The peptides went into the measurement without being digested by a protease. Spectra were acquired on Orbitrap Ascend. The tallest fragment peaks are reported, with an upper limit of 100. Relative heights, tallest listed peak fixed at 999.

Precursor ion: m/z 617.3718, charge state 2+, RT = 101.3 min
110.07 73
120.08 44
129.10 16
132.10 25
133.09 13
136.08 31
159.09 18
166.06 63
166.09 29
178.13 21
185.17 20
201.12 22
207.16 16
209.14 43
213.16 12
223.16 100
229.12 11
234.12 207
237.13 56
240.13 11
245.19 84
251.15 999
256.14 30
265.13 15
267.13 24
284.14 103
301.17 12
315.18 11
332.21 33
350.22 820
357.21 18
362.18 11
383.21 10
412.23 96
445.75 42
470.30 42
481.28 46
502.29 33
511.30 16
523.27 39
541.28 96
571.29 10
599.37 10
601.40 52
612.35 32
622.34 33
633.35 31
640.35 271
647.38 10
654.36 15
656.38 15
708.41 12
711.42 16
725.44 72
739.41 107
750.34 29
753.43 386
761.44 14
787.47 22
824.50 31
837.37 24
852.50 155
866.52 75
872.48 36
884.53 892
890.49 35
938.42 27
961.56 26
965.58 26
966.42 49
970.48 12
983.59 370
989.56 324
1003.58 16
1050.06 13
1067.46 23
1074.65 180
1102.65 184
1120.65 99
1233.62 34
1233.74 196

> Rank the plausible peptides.
#1 LHVPWKEVLL (99%)

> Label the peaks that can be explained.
[(132.10, "y1"), (245.19, "y2"), (601.40, "y5"), (787.47, "y6"), (884.53, "y7"), (983.59, "y8"), (1120.65, "y9"), (251.15, "b2"), (350.22, "b3"), (633.35, "b5"), (761.44, "b6"), (890.49, "b7"), (445.75, "b7 2+"), (989.56, "b8"), (1102.65, "b9"), (866.52, "y7-H2O"), (965.58, "y8-H2O"), (332.21, "b3-H2O"), (872.48, "b7-H2O"), (223.16, "a2"), (961.56, "a8"), (1074.65, "a9"), (1233.74, "precursor"), (185.17, "internal-VL-CO"), (201.12, "internal-EV-CO"), (209.14, "internal-HV-CO"), (213.16, "internal-VL"), (229.12, "internal-EV"), (237.13, "internal-HV"), (256.14, "internal-PW-CO"), (284.14, "internal-PW"), (315.18, "internal-WK"), (357.21, "internal-KEV"), (383.21, "internal-VPW"), (412.23, "internal-PWK"), (470.30, "internal-KEVL"), (511.30, "internal-VPWK"), (541.28, "internal-PWKE"), (640.35, "internal-PWKEV"), (753.43, "internal-PWKEVL"), (110.07, "imm. H"), (159.09, "imm. W")]

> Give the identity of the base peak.
m/z 251.15 is identified as b2, representing the first 2 residues (LH), charge 1+.